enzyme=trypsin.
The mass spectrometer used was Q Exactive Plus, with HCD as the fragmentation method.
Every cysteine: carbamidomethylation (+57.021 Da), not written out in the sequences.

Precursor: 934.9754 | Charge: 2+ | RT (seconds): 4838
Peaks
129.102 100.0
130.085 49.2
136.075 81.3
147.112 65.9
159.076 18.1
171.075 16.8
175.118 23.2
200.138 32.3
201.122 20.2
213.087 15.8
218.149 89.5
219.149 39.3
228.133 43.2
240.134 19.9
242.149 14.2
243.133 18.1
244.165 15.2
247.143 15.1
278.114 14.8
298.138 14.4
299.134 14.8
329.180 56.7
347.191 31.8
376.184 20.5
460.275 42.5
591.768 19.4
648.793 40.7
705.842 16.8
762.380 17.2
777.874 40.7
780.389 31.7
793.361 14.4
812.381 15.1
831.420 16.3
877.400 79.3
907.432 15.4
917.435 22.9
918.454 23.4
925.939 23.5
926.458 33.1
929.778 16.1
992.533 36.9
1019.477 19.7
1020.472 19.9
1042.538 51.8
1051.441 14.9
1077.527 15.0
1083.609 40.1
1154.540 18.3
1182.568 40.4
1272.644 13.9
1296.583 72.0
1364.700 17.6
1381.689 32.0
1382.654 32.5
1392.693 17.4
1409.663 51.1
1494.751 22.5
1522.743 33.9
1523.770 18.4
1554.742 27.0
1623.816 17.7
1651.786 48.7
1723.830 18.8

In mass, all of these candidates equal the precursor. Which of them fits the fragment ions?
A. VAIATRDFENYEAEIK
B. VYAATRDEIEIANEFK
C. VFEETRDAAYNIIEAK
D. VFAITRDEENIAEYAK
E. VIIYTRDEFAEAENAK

Choice C (VFEETRDAAYNIIEAK). Ion types: b and y; matched: 3 for A, 1 for B, 17 for C, 4 for D and 3 for E.

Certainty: 99%
Explained peaks: 129.10 y1-H2O | 130.09 y1-NH3 | 136.08 immonium Y | 147.11 y1 | 200.14 y2-H2O | 201.12 y2-NH3 | 218.15 y2 | 219.15 a2 | 228.13 internal NI | 243.13 internal IE | 247.14 b2 | 278.11 internal YN | 329.18 y3-H2O | 347.19 y3 | 376.18 b3 | 460.28 y4 | 591.77 b10++ | 648.79 b11++ | 762.38 b6 | 877.40 b7 | 926.46 precursor-NH3++ | 992.53 y9 | 1019.48 b9 | 1020.47 b9 iso1 | 1296.58 b11 | 1364.70 y12 | 1409.66 b12 | 1494.75 a13 | 1522.74 b13 | 1651.79 b14